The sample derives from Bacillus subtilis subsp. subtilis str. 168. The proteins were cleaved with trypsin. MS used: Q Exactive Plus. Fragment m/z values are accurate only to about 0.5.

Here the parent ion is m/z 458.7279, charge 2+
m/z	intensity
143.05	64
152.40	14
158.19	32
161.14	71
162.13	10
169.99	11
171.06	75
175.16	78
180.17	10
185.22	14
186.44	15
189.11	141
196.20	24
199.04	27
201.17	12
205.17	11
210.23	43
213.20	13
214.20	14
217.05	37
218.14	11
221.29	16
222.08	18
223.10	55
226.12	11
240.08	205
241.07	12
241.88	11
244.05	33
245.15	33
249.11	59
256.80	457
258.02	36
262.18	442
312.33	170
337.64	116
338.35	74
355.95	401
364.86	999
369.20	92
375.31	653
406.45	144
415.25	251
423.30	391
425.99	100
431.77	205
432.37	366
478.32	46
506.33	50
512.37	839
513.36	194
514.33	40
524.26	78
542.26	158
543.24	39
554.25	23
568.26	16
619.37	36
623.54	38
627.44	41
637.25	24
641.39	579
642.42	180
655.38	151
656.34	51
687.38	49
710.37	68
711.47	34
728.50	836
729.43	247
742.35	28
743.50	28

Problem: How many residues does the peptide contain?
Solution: 8 residues in total.

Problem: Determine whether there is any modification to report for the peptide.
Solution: Negative.

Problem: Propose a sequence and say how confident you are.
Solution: STSEHISR
How sure: near certain, 99%

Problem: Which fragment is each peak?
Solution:
y6^2+	364.86
y4	512.37
y6	728.50
y3	375.31
y5	641.39
y4^2+	256.80
y2	262.18
y7^2+	415.25
y6 13C	729.43
y4 13C	513.36
y5 13C	642.42
y5-H2O^2+	312.33
b5	542.26
b6	655.38
y7-H2O^2+	406.45
b2	189.11
b5-H2O	524.26
y1	175.16
b2-H2O	171.06
a2	161.14
y6-H2O	710.37
b6 13C	656.34
b5 13C	543.24
y2-NH3	245.15
y1-NH3	158.19
b7	742.35

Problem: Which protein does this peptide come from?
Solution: Putative methyl-accepting chemotaxis protein YoaH (yoaH, C0SP89), residues 281 to 288.